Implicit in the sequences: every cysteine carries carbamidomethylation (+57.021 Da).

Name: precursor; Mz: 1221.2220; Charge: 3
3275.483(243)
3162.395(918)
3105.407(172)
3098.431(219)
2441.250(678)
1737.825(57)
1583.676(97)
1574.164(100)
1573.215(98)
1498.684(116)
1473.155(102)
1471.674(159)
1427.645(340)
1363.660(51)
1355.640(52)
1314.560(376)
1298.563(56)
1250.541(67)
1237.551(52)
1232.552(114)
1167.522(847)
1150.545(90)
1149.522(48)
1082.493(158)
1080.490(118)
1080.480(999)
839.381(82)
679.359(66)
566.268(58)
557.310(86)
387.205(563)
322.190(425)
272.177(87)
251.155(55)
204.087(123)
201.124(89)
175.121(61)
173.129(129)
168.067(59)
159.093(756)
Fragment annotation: 175.121 (y1 +R); 322.190 (y2 +F); 566.268 (y4 +ED); 679.359 (y5 +L); 839.381 (y6 +C); 1080.480 (y9 +PGS); 1167.522 (y10 +S); 1314.560 (y11 +M(+15.99)); 1427.645 (y12 +L); 1498.684 (y13 +A); 1232.552 (y24++); 1471.674 (y28++); 3105.407 (y29 +Y); 3162.395 (y30 +G); 3275.483 (y31 +I); 201.124 (b2 +SL); 387.205 (b3 +W); 557.310 (b5 +IG); 1082.493 (b21++); 1149.522 (y10-H2O); 1573.215 (y30-NH3++); 173.129 (a2); 159.093 (Imm-W)
Peptide call: SLWIGYSFLMHTGAGDQGGGQALM(+15.99)SPGSCLEDFR 90%
Modified residues: oxidation on M24
Molecular formula: C159H237N43O51S3
Calculated mass: 3660.6436 Da
Precursor mass error: +0.2 ppm
Protein match: Collagen alpha-4(IV) chain (COL4A4, P53420)
Organism: Homo sapiens
Neutral mass: 3660.644 Da
Stretches of unproven order: S1-L2, S7-M10, H11-Q21, P26-S28, E31-D32

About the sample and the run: The biological source of the sample is Homo sapiens. Sample details: material: laser-microdissected glomeruli (FFPE kidney biopsy); clinical group: C3 glomerulonephritis. Digestion of the proteins employed trypsin.